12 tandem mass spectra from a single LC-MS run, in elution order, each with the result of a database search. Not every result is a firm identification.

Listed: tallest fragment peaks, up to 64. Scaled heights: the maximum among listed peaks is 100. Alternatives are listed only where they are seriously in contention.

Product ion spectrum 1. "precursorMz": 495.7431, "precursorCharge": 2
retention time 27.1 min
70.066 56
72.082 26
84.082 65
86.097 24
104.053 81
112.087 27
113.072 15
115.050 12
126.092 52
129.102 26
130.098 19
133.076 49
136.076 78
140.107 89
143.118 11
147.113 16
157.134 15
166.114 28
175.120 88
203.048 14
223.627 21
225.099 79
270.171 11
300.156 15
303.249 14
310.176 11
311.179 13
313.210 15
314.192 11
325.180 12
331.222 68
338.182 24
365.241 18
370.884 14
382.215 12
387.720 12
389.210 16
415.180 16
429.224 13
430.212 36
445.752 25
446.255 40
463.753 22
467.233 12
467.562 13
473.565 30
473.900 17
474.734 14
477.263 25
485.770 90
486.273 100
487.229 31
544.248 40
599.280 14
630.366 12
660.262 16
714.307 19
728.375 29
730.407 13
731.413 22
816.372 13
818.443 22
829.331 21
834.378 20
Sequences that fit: {"GGMK[+56.0262]DDRR": "90%"}
Modifications: propionylation on K4
Chemical formula: C38H67N15O14S
Theoretical neutral mass: 989.4713 Da
Error: +0.4 ppm
Cleavages seen: 6 of 7
Residues the ladder does not order: M3-K4
Peak labels:
* 104.05 = M immonium
* 112.09 = R-NH3 immonium
* 115.05 = b2
* 175.12 = y1
* 313.21 = y2-H2O
* 314.19 = y2-NH3
* 331.22 = y2
* 429.22 = y3-NH3
* 430.21 = b4
* 446.26 = y3
* 467.23 = y7++
* 487.23 = prec-NH3++
* 544.25 = y4-NH3
* 660.26 = b6
* 728.38 = y5-NH3
* 816.37 = b7

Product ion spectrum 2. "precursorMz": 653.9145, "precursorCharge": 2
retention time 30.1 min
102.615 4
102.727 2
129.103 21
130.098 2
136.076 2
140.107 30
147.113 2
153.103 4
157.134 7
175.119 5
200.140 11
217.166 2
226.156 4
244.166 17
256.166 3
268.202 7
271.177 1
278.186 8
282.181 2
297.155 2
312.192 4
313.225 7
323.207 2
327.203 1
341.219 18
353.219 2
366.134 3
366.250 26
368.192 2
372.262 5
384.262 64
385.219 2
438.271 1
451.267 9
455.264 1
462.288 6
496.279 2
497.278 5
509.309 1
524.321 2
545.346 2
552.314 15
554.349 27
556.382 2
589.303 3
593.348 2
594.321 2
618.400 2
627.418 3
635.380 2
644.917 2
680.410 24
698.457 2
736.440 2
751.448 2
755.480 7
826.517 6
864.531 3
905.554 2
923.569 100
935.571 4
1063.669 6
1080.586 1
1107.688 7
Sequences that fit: {"AKK[+56.0262]PAGAAK[+56.0262]KPK": "90%"}
Modifications: propionylation on K3 and propionylation on K9
Chemical formula: C60H107N17O15
Theoretical neutral mass: 1305.8133 Da
Error: +0.9 ppm
Cleavages seen: 11 of 11
Residues the ladder does not order: none
Peak labels:
* 129.10 = y1-H2O
* 147.11 = y1
* 200.14 = b2
* 226.16 = y2-H2O
* 244.17 = y2
* 256.17 = int. AK[+56.0262]
* 282.18 = int. K[+56.0262]P
* 297.16 = int. PAGA
* 313.23 = int. KK[+56.0262]
* 327.20 = int. AAK[+56.0262]
* 341.22 = y6-NH3++
* 353.22 = int. K[+56.0262]PA
* 366.25 = b3-H2O
* 368.19 = int. PAGAA
* 372.26 = y3
* 384.26 = b3
* 462.29 = y9++
* 552.31 = int. PAGAAK[+56.0262]
* 554.35 = y10++
* 556.38 = y4
* 618.40 = y11++
* 627.42 = y5
* 680.41 = b7
* 698.46 = y6
* 751.45 = b8
* 755.48 = y7
* 826.52 = y8
* 923.57 = y9
* 935.57 = b9
* 1063.67 = b10
* 1107.69 = y10

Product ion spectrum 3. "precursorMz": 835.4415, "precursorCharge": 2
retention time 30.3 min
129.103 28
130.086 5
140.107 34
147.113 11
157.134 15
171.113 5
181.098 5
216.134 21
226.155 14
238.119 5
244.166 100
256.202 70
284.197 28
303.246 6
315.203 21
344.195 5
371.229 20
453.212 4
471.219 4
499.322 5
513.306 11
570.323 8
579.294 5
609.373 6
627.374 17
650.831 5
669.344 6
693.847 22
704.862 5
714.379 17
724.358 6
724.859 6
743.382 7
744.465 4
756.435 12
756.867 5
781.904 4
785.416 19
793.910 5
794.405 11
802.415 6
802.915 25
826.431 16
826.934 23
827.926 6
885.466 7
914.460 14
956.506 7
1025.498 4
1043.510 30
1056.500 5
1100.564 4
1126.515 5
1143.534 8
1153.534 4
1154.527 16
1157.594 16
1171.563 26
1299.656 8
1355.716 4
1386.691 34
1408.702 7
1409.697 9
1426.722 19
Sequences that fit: {"K[+56.0262]VSKQEEASGGPTAPK": "50%", "[+56.0262]-KVSKQEEASGGPTAPK": "40%"}
Peak labels, taking the likeliest candidate:
* 129.10 = y1-H2O
* 130.09 = y1-NH3
* 147.11 = y1
* 157.13 = a1
* 216.13 = int. SK
* 226.16 = y2-H2O
* 244.17 = y2
* 256.20 = a2
* 284.20 = b2
* 315.20 = y3
* 344.20 = int. SKQ
* 371.23 = b3
* 499.32 = b4
* 513.31 = y5
* 570.32 = y6
* 579.29 = b11++
* 609.37 = b5-H2O
* 669.34 = b13-H2O++
* 693.85 = y14++
* 704.86 = b14-H2O++
* 714.38 = y8
* 743.38 = y15++
* 785.42 = y9
* 826.43 = prec-H2O++
* 826.93 = prec-NH3++
* 885.47 = b7
* 914.46 = y10
* 956.51 = b8
* 1025.50 = y11-H2O
* 1043.51 = y11
* 1100.56 = b10
* 1154.53 = y12-NH3
* 1171.56 = y12
* 1299.66 = y13
* 1386.69 = y14
* 1408.70 = b14-H2O
* 1409.70 = b14-NH3
* 1426.72 = b14

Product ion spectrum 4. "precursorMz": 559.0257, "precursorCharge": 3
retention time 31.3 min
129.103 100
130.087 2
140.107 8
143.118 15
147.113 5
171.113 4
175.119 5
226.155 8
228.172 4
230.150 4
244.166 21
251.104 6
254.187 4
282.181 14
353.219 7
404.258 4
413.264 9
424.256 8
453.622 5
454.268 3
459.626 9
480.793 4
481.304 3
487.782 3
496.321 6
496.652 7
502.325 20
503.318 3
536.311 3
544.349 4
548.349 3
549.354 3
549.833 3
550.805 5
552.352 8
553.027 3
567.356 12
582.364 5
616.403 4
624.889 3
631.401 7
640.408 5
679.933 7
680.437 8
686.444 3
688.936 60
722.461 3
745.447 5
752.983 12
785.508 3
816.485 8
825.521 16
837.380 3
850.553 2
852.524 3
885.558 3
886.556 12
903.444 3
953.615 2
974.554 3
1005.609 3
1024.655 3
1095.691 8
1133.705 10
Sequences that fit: {"AVKPK[+56.0262]AAKPK[+56.0262]TAKPK": "80%", "AVKPK[+56.0262]AAKPKTAK[+56.0262]PK": "10%"}
Peak labels, taking the likeliest candidate:
* 129.10 = y1-H2O
* 130.09 = y1-NH3
* 143.12 = a2
* 147.11 = y1
* 171.11 = b2
* 226.16 = y2-H2O
* 228.17 = int. VK
* 244.17 = y2
* 282.18 = b3-NH3
* 353.22 = b7-NH3++
* 404.26 = y7-H2O++
* 413.26 = y7++
* 424.26 = int. PK[+56.0262]AA
* 454.27 = int. PK[+56.0262]TA
* 459.63 = y12+++
* 502.33 = y13+++
* 544.35 = y5
* 548.35 = y10++
* 552.35 = int. PK[+56.0262]AAK
* 553.03 = prec-H2O+++
* 582.36 = int. PK[+56.0262]TAK
* 631.40 = y11-H2O++
* 640.41 = y11++
* 679.93 = y12-H2O++
* 680.44 = y12-H2O++ 13C
* 688.94 = y12++
* 722.46 = b7
* 752.98 = y13++
* 825.52 = y7
* 850.55 = b8
* 953.62 = y8
* 1024.66 = y9
* 1095.69 = y10

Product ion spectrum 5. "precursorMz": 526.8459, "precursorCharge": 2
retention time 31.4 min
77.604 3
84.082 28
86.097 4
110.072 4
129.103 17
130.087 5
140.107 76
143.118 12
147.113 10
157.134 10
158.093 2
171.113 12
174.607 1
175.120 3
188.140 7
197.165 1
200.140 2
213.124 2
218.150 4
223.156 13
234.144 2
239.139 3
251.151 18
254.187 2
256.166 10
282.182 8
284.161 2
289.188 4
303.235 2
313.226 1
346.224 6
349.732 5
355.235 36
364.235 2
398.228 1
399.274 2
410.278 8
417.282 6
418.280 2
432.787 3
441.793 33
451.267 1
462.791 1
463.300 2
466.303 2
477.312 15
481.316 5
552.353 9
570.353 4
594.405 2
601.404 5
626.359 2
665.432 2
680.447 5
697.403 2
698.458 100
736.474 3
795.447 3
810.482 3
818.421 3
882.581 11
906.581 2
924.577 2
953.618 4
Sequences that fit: {"VAK[+56.0262]PK[+56.0262]KAAK": "90%"}
Modifications: propionylation on K3 and propionylation on K5
Chemical formula: C49H89N13O12
Theoretical neutral mass: 1051.6754 Da
Error: +1.8 ppm
Cleavages seen: 8 of 8
Residues the ladder does not order: none
Peak labels:
* 84.08 = K-NH3 immonium
* 129.10 = y1-H2O
* 130.09 = y1-NH3
* 143.12 = a2
* 147.11 = y1
* 171.11 = b2
* 200.14 = y2-H2O
* 218.15 = y2
* 254.19 = int. K[+56.0262]P-CO
* 256.17 = int. AK[+56.0262]
* 282.18 = int. K[+56.0262]P
* 289.19 = y3
* 313.23 = int. K[+56.0262]K
* 349.73 = y6++
* 355.24 = b3
* 399.27 = y4-H2O
* 410.28 = int. PK[+56.0262]K
* 417.28 = y4
* 441.79 = y7++
* 466.30 = int. K[+56.0262]PK[+56.0262]
* 477.31 = y8++
* 481.32 = int. PK[+56.0262]KA
* 552.35 = int. PK[+56.0262]KAA
* 601.40 = y5
* 698.46 = y6
* 882.58 = y7
* 906.58 = b8
* 953.62 = y8

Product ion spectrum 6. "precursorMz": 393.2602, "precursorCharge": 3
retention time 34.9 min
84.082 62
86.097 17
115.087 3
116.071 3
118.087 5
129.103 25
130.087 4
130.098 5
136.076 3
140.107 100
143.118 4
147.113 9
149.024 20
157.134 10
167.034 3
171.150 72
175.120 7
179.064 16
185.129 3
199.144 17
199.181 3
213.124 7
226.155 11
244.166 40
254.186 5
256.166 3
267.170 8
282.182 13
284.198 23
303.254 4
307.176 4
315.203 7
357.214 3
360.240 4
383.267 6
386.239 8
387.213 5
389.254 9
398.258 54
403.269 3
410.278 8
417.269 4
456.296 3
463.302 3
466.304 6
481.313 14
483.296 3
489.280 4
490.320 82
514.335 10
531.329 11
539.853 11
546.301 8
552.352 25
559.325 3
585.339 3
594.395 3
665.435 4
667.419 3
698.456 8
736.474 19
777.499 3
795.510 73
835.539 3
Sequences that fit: {"VVK[+56.0262]PK[+56.0262]KAAPK": "85%", "anything else": "15%"}
Modifications: propionylation on K3 and propionylation on K5
Chemical formula: C56H100N14O13
Theoretical neutral mass: 1176.7594 Da
Error: -0.6 ppm
Cleavages seen: 9 of 9
Residues the ladder does not order: none
Peak labels:
* 84.08 = K-NH3 immonium
* 129.10 = y1-H2O
* 130.09 = y1-NH3
* 147.11 = y1
* 171.15 = a2
* 199.14 = b2
* 226.16 = y2-H2O
* 244.17 = y2
* 254.19 = int. K[+56.0262]P-CO
* 282.18 = int. K[+56.0262]P
* 284.20 = int. VK[+56.0262]
* 315.20 = y3
* 360.24 = y9+++
* 383.27 = b3
* 386.24 = y4
* 398.26 = y7++
* 410.28 = int. PK[+56.0262]K
* 466.30 = int. K[+56.0262]PK[+56.0262]
* 481.31 = int. PK[+56.0262]KA
* 490.32 = y8++
* 514.34 = y5
* 539.85 = y9++
* 552.35 = int. PK[+56.0262]KAA
* 594.40 = int. K[+56.0262]PK[+56.0262]K
* 698.46 = y6
* 795.51 = y7

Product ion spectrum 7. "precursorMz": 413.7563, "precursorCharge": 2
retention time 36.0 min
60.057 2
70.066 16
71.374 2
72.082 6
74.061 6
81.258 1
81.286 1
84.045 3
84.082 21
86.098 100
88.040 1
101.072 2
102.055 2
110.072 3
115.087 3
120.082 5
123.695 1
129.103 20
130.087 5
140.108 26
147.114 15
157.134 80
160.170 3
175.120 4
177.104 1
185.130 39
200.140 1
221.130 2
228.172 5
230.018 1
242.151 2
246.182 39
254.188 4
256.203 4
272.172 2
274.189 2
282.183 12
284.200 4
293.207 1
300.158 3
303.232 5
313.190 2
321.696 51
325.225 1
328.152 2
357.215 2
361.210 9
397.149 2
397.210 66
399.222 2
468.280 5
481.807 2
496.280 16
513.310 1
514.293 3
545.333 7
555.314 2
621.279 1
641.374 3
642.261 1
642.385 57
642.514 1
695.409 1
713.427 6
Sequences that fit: {"LAPK[+56.0262]DVK": "90%"}
Modifications: propionylation on K4
Chemical formula: C38H67N9O11
Theoretical neutral mass: 825.4960 Da
Error: +2.5 ppm
Cleavages seen: 6 of 6
Residues the ladder does not order: none
Peak labels:
* 70.07 = P immonium
* 72.08 = V immonium
* 84.08 = K-NH3 immonium
* 86.10 = L/I immonium
* 88.04 = D immonium
* 129.10 = y1-H2O
* 130.09 = y1-NH3
* 147.11 = y1
* 157.13 = a2
* 185.13 = b2
* 228.17 = y2-H2O
* 246.18 = y2
* 254.19 = a3
* 282.18 = b3
* 300.16 = int. K[+56.0262]D
* 321.70 = y5++
* 357.22 = y6++
* 361.21 = y3
* 397.21 = int. PK[+56.0262]D
* 496.28 = int. PK[+56.0262]DV
* 545.33 = y4
* 642.39 = y5
* 695.41 = y6-H2O
* 713.43 = y6

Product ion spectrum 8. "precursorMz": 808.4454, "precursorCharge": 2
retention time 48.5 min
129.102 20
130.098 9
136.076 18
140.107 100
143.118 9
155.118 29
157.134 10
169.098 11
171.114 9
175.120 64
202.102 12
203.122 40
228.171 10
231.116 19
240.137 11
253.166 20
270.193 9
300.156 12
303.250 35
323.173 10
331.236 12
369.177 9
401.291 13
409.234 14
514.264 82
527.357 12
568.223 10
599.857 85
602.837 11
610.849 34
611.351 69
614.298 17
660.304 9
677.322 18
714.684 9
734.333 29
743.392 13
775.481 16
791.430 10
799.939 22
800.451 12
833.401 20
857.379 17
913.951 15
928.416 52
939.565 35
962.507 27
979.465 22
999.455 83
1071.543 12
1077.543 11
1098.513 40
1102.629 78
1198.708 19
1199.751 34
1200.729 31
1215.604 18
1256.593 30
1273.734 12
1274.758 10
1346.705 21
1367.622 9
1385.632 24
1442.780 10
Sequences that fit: {"IREDYPQK[+56.0262]EILR": "40%", "anything else": "60%"}
Peak labels:
* 136.08 = Y immonium
* 175.12 = y1
* 253.17 = b2-NH3
* 270.19 = b2
* 401.29 = y3
* 514.26 = b4
* 660.30 = b5-NH3
* 677.32 = b5
* 743.39 = y11-NH3++
* 799.94 = prec-NH3++
* 939.57 = y7
* 1102.63 = y8
* 1215.60 = b9
* 1346.71 = y10

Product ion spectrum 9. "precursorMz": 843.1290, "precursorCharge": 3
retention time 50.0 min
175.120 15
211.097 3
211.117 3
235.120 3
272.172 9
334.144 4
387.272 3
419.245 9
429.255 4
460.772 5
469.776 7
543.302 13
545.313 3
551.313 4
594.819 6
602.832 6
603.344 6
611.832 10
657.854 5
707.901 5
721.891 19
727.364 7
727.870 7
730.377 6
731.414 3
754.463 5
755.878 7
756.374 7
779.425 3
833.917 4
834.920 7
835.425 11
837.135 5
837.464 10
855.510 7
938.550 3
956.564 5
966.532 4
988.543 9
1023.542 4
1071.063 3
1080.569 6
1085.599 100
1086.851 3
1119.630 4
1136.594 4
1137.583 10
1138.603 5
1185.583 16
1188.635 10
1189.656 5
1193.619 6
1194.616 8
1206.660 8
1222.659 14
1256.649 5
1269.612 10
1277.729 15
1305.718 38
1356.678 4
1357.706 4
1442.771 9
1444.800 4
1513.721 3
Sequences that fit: {"RLK[+56.0262]GSGVTTYSVHPGTVQSELVR": "85%", "anything else": "15%"}
Modifications: propionylation on K3
Chemical formula: C110H183N33O35
Theoretical neutral mass: 2526.3554 Da
Error: +3.8 ppm
Cleavages seen: 12 of 22
Residues the ladder does not order: R1-V7, G15-V17, S19-E20, L21-V22
Peak labels:
* 175.12 = y1
* 235.12 = int. HP
* 387.27 = y3
* 419.25 = b8-H2O++
* 469.78 = b9-H2O++
* 543.30 = y10++
* 551.31 = b10-H2O++
* 594.82 = b11-H2O++
* 602.83 = y11-H2O++
* 603.34 = y5
* 611.83 = y11++
* 721.89 = b13++
* 731.41 = y6
* 754.46 = b7
* 837.14 = prec-H2O+++
* 837.46 = prec-NH3+++
* 855.51 = b8
* 938.55 = b9-H2O
* 956.56 = b9
* 988.54 = y9
* 1071.06 = b20++
* 1085.60 = y10
* 1119.63 = b10
* 1188.64 = b11-H2O
* 1206.66 = b11
* 1222.66 = y11
* 1277.73 = a12
* 1305.72 = b12
* 1442.77 = b13

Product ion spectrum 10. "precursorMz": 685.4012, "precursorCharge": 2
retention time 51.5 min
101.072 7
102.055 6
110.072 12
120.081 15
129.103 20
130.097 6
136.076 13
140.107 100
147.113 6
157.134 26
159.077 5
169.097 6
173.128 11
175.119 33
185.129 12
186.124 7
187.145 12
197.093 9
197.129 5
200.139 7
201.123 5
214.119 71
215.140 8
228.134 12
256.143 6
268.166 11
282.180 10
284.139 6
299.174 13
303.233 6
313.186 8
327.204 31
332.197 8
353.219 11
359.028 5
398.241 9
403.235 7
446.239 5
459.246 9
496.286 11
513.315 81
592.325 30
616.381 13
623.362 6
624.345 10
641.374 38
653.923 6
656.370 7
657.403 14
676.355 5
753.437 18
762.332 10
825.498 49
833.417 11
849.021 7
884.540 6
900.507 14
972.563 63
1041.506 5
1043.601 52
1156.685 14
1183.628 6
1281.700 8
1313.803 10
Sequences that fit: {"VNLAFK[+56.0262]QPGK[+56.0262]R": "90%"}
Modifications: propionylation on K6 and propionylation on K10
Chemical formula: C63H104N18O16
Theoretical neutral mass: 1368.7878 Da
Error: +0.1 ppm
Cleavages seen: 7 of 10
Residues the ladder does not order: V1-N2, P8-K10
Peak labels:
* 101.07 = Q immonium
* 120.08 = F immonium
* 157.13 = int. LA-CO
* 175.12 = y1
* 185.13 = int. LA
* 186.12 = a2
* 197.09 = b2-NH3
* 200.14 = int. NL-CO
* 214.12 = b2
* 228.13 = int. NL
* 299.17 = int. NLA
* 313.19 = int. K[+56.0262]Q
* 327.20 = b3
* 332.20 = int. FK[+56.0262]
* 398.24 = b4
* 403.24 = int. AFK[+56.0262]
* 446.24 = int. NLAF
* 496.29 = y4-NH3
* 513.32 = y4
* 624.35 = y5-NH3
* 641.37 = y5
* 825.50 = y6
* 972.56 = y7
* 1043.60 = y8
* 1156.69 = y9

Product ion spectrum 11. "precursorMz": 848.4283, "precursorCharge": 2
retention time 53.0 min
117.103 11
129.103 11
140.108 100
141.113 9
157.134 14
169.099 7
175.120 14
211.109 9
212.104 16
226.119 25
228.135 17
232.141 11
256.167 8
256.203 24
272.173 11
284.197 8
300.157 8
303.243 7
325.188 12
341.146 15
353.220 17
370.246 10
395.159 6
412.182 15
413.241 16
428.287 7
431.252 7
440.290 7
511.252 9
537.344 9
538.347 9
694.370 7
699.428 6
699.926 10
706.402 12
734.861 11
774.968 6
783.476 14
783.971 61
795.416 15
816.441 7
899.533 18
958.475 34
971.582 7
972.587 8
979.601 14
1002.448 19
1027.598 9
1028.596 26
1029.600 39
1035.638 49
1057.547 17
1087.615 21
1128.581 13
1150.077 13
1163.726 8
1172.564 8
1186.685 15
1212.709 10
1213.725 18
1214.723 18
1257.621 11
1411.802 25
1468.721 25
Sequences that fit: {"VQPNEAVYTK[+56.0262]MMTK": "80%", "VQPNEAVYTKMMTK[+56.0262]": "5%", "anything else": "15%"}
Peak labels, taking the likeliest candidate:
* 129.10 = y1-H2O
* 211.11 = b2-NH3
* 228.14 = b2
* 325.19 = b3
* 694.37 = y5
* 734.86 = y12++
* 795.42 = y6
* 958.48 = y7
* 1057.55 = y8
* 1128.58 = y9
* 1257.62 = y10
* 1468.72 = y12

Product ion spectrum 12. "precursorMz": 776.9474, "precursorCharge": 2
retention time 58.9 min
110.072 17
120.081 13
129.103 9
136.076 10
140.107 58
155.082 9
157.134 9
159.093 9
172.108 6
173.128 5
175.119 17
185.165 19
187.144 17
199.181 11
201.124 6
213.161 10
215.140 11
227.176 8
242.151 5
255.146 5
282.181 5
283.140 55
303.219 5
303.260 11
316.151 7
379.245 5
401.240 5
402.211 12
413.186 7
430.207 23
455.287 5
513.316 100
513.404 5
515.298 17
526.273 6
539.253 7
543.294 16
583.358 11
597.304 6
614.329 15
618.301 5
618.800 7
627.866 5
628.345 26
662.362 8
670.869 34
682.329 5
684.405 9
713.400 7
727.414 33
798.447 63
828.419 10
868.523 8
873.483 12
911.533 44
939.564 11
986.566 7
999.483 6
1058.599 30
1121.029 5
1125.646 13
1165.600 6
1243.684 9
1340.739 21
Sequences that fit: {"IVPGQFLAVDPK[+56.0262]GR": "90%"}
Modifications: propionylation on K12
Chemical formula: C72H117N19O19
Theoretical neutral mass: 1551.8773 Da
Error: +1.9 ppm
Cleavages seen: 9 of 13
Residues the ladder does not order: I1-V2, G4-Q5, P11-G13
Peak labels:
* 120.08 = F immonium
* 155.08 = int. PG
* 175.12 = y1
* 185.17 = a2
* 213.16 = b2
* 242.15 = int. K[+56.0262]G
* 282.18 = int. PK[+56.0262]
* 283.14 = int. PGQ
* 430.21 = int. PGQF
* 513.32 = y4
* 543.29 = int. PGQFL
* 614.33 = int. PGQFLA
* 628.35 = y5
* 662.36 = y12-NH3++
* 670.87 = y12++
* 727.41 = y6
* 798.45 = y7
* 911.53 = y8
* 1058.60 = y9
* 1243.68 = y11
* 1340.74 = y12

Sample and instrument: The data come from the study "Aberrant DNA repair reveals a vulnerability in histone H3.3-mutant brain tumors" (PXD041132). The origin of the sample is Homo sapiens. enzyme=trypsin. For these measurements the instrument was Q Exactive HF and fragmentation was done by HCD.